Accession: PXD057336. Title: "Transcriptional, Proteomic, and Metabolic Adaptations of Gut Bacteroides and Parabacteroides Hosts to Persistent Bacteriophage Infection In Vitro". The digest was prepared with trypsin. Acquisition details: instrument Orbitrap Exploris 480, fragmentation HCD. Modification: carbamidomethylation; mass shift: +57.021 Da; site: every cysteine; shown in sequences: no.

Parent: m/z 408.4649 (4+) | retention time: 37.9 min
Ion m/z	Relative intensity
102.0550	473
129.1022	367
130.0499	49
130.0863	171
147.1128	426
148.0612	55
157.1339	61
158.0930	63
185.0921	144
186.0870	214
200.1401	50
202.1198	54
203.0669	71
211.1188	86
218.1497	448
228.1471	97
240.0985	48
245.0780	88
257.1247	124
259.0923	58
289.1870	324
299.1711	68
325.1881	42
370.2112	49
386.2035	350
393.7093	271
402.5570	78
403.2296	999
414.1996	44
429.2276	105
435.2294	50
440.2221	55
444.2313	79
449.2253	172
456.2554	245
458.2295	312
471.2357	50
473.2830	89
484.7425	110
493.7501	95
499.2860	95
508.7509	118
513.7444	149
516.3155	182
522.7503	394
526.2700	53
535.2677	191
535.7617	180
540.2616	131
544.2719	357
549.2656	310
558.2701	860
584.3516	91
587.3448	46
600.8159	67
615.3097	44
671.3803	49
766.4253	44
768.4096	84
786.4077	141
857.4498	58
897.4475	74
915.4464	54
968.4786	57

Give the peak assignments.
102.0550 = imm E | 129.1022 = y1-H2O | 130.0863 = y1-NH3 | 147.1128 = y1 | 158.0930 = int. NA-CO | 186.0870 = int. NA | 200.1401 = y2-H2O | 202.1198 = y4++ | 203.0669 = int. SD | 211.1188 = b2-NH3 | 218.1497 = y2 | 228.1471 = b2 | 245.0780 = int. DE | 257.1247 = int. NAA | 259.0923 = int. EE | 289.1870 = y3 | 299.1711 = int. AIN | 370.2112 = int. AINA | 386.2035 = y4-NH3 | 393.7093 = b7++ | 403.2296 = y4 | 449.2253 = b8-H2O++ | 456.2554 = b4 | 458.2295 = b8++ | 499.2860 = y5-NH3 | 513.7444 = b9-H2O++ | 516.3155 = y5 | 522.7503 = b9++ | 549.2656 = b10-H2O++ | 558.2701 = b10++ | 584.3516 = b5 | 587.3448 = y6 | 671.3803 = b6 | 786.4077 = b7 | 897.4475 = b8-H2O | 915.4464 = b8

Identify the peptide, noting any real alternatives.
ARLDKSDEEAINAAK
Reliability: 99%

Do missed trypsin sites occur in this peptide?
Yes; the enzyme missed 2, after R2 and K5.

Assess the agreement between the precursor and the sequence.
By calculation the m/z is 408.4653, which means an error of -1.1 ppm.

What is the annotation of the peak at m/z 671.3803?
m/z: 671.3803 | Ion: b6 | Description: the first 6 residues (ARLDKS), charge 1+